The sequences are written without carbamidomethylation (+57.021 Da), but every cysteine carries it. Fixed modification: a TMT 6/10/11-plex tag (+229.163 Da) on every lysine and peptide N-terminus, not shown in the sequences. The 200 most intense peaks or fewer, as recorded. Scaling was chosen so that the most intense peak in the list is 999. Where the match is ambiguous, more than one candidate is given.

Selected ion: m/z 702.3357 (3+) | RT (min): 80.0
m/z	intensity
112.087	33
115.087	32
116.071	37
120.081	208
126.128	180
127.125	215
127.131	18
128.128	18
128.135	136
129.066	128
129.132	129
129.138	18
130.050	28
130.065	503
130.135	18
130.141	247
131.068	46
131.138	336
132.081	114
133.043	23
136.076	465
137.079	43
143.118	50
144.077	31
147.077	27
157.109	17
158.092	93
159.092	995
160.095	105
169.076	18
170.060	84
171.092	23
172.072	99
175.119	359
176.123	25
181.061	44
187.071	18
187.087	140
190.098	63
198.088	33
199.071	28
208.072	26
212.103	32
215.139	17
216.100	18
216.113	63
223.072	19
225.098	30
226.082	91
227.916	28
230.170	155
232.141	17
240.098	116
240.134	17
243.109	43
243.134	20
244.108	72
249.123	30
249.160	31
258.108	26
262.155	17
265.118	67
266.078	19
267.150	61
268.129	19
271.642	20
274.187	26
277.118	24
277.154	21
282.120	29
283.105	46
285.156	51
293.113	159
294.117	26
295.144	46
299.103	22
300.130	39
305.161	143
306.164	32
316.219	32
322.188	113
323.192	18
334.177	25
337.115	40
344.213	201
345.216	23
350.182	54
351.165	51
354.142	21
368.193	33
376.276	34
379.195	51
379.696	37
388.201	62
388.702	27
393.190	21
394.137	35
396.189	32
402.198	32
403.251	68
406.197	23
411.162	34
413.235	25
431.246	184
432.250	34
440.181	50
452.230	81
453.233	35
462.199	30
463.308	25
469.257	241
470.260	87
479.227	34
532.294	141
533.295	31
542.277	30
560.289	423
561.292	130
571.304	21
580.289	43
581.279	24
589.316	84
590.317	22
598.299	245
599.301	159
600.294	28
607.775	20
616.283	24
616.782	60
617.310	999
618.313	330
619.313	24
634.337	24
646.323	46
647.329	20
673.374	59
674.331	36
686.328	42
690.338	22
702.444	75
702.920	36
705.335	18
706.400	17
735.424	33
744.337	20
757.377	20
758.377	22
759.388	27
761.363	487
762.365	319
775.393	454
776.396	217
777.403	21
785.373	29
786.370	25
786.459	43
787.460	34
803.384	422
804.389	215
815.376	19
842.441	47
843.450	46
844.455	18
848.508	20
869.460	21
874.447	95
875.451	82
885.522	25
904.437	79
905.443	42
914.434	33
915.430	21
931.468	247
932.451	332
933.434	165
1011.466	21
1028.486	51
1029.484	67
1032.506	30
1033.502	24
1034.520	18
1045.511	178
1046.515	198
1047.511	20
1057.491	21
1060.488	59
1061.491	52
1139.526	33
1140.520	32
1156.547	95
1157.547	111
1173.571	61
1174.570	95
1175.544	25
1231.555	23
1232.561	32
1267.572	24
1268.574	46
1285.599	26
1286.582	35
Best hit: NSEGWEQNGLYEFFR
Conf.: 99%
Alternative assignments: n/a
Modifications: only the fixed ones
Formula: C93[13C]4H134N23[15N]O29
Error: -0.0 ppm
Matched intensity: 73%
Bonds covered: 14 of 14
Precursor neutral mass: 2103.985 Da
Order not shown by the fragments: none
Peak assignments: {"175.119": "y1", "322.188": "y2", "469.257": "y3", "598.299": "y4", "761.363": "y5", "874.447": "y6", "931.468": "y7", "1045.511": "y8", "1173.571": "y9", "344.213": "b1", "431.246": "b2", "560.289": "b3", "617.310": "b4", "803.384": "b5", "1060.488": "b7", "1231.555": "b9", "157.109": "y1-18", "158.092": "y1-17", "305.161": "y2-17", "452.230": "y3-17", "580.289": "y4-18", "744.337": "y5-17", "1028.486": "y8-17", "1156.547": "y9-17", "413.235": "b2-18", "542.277": "b3-18", "785.373": "b5-18", "316.219": "a1", "403.251": "a2", "532.294": "a3", "589.316": "a4", "775.393": "a5", "144.077": "NG-28 internal", "172.072": "NG internal", "187.071": "EG internal", "216.113": "GW-28 internal", "240.098": "EQ-18 internal", "243.109": "QN internal", "244.108": "GW internal", "249.123": "EF-28 internal", "249.160": "LY-28 internal", "258.108": "EQ internal", "265.118": "YE-28 internal", "267.150": "FF-28 internal", "277.118": "EF internal", "277.154": "LY internal", "285.156": "NGL internal", "293.113": "YE internal", "295.144": "FF internal", "300.130": "QNG internal", "334.177": "GLY internal", "406.197": "LYE internal", "440.181": "YEF internal", "112.087": "immonium R-17", "120.081": "immonium F", "136.076": "immonium Y", "159.092": "immonium W", "230.170": "whole tag", "126.128": "reporter", "127.125": "reporter", "127.131": "reporter", "128.128": "reporter", "128.135": "reporter", "129.132": "reporter", "129.138": "reporter", "130.135": "reporter", "130.141": "reporter", "131.138": "reporter", "137.079": "immonium Y iso1", "160.095": "immonium W iso1", "176.123": "y1 iso1", "294.117": "YE internal iso1", "306.164": "y2-17 iso1", "323.192": "y2 iso1", "345.216": "b1 iso1", "432.250": "b2 iso1", "453.233": "y3-17 iso1", "470.260": "y3 iso1", "533.295": "a3 iso1", "561.292": "b3 iso1", "590.317": "a4 iso1", "599.301": "y4 iso1", "618.313": "b4 iso1", "619.313": "b4 iso2", "762.365": "y5 iso1", "776.396": "a5 iso1", "777.403": "a5 iso2", "786.370": "b5-18 iso1", "804.389": "b5 iso1", "875.451": "y6 iso1", "1046.515": "y8 iso1", "1047.511": "y8 iso2", "1061.491": "b7 iso1", "1157.547": "y9-17 iso1", "1232.561": "b9 iso1"}

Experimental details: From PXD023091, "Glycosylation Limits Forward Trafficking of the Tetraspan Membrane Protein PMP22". Source species: Homo sapiens. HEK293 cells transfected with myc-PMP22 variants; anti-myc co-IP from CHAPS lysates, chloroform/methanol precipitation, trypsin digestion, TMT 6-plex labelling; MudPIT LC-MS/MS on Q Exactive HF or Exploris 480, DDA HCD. Sample details: strain: HEK293; material: cell lysate; treatment: anti-myc co-immunoprecipitation (PMP22 bait); extract: anti-myc immunoprecipitate; method: TMT 6-plex, MudPIT LC-MS/MS. Protease: trypsin. Fragment ions were generated by HCD.